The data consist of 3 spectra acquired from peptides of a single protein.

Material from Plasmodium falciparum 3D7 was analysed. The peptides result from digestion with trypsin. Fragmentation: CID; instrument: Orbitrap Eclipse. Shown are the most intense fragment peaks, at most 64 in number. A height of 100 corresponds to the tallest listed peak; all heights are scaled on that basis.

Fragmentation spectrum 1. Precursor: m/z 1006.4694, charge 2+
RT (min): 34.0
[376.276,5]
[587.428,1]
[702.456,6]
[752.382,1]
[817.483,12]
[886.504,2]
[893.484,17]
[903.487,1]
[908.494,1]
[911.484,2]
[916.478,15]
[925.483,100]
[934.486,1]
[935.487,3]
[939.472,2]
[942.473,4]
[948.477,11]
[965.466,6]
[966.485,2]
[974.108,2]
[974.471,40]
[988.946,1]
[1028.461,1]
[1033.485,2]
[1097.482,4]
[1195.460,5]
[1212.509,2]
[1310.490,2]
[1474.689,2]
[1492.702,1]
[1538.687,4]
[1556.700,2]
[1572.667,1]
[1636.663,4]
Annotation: {"y1": 376.276, "b1": 587.428, "b2": 702.456, "y4": 752.382, "b3": 817.483, "b4-H3PO4": 886.504, "prec-CH4SO++": 974.471, "y6": 1028.461, "y7-H3PO4": 1097.482, "y7": 1195.460, "y8-H3PO4": 1212.509, "y8": 1310.490, "b9-H3PO4": 1538.687, "b9-CH4SO": 1572.667, "b9": 1636.663}
Rank 1: (tmt)-K(tmt)DDS(ph)M(ox)EM(ox)NDK(tmt) (prob. 99%)

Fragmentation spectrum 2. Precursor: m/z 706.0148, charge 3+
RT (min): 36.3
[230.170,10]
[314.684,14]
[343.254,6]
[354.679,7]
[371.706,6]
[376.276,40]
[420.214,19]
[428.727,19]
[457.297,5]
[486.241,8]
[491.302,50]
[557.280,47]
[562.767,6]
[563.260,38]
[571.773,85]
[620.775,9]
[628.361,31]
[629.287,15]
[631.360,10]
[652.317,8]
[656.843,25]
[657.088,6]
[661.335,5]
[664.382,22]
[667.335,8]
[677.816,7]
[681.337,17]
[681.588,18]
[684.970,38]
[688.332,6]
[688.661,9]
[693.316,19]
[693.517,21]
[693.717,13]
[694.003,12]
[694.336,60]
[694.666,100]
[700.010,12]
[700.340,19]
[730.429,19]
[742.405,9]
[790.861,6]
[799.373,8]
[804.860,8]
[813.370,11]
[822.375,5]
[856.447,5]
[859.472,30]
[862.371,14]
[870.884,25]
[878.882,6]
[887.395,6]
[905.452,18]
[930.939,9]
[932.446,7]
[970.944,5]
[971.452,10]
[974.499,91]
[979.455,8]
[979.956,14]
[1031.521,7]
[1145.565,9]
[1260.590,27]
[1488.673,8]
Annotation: {"tag ion": 230.170, "y3++": 314.684, "b1": 343.254, "y4++": 371.706, "y1": 376.276, "y5-NH3++": 420.214, "y5++": 428.727, "b2": 457.297, "y6++": 486.241, "y2": 491.302, "y8-H2O++": 562.767, "y8-NH3++": 563.260, "y8++": 571.773, "y9-NH3++": 620.775, "y3": 628.361, "y9++": 629.287, "b4": 631.360, "prec-H2O+++": 700.010, "prec-NH3+++": 700.340, "b5": 730.429, "y4": 742.405, "b13-NH3++": 804.860, "b13++": 813.370, "y5": 856.447, "b6": 859.472, "b14-NH3++": 862.371, "b14++": 870.884, "y14-NH3++": 878.882, "y14++": 887.395, "b7": 974.499, "b8": 1031.521, "b9": 1145.565, "b10": 1260.590, "b12": 1488.673}
Rank 1: (tmt)-LNSSVEDGNDNNHDK(tmt) (prob. 99%)

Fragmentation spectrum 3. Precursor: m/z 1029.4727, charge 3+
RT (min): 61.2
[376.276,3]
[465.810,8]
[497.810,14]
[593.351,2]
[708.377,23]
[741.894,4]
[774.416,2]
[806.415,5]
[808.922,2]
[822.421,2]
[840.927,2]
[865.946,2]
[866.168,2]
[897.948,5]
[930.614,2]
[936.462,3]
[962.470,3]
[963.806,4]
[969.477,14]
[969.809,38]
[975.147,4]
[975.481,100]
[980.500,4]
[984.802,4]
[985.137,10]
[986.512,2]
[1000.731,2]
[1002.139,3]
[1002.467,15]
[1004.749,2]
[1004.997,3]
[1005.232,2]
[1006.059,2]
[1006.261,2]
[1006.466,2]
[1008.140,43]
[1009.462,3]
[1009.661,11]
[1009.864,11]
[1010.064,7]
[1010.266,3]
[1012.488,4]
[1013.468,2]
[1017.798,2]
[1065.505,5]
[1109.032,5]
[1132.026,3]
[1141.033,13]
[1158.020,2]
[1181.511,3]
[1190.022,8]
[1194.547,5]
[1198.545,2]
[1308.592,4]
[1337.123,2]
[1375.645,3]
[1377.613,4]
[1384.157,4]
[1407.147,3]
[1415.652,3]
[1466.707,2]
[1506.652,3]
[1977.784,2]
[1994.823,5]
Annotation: {"y1": 376.276, "y4-CH4SO++": 465.810, "y4++": 497.810, "b3": 593.351, "b4": 708.377, "y8++": 741.894, "y9-CH4SO++": 774.416, "y9++": 806.415, "b5": 822.421, "y10-H3PO4++": 840.927, "y11-H3PO4++": 897.948, "y4-CH4SO": 930.614, "b6": 936.462, "y12-H3PO4++": 962.470, "prec-CH4SO+++": 1008.140, "b7": 1065.505, "y15-H3PO4++": 1141.033, "y15-CH4SO++": 1158.020, "y15-NH3++": 1181.511, "y15++": 1190.022, "b8": 1194.547, "y16-H3PO4++": 1198.545, "b9": 1308.592, "b10-H3PO4": 1377.613, "b11-H3PO4": 1506.652, "b14": 1977.784, "b15-H3PO4": 1994.823}
Rank 1: (tmt)-SYLDNNEENS(ph)EQMNDNM(ox)K(tmt)K(tmt) (prob. 95%)

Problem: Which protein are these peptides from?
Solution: Chromatin remodeling protein (PF3D7_1104200, Q8IIW0).

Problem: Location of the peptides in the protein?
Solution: LNSSVEDGNDNNHDK (89-103), SYLDNNEENSEQMNDNMKK (123-141), KDDSMEMNDK (161-170).

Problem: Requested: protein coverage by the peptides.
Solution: Coverage 3% (44/1426 residues).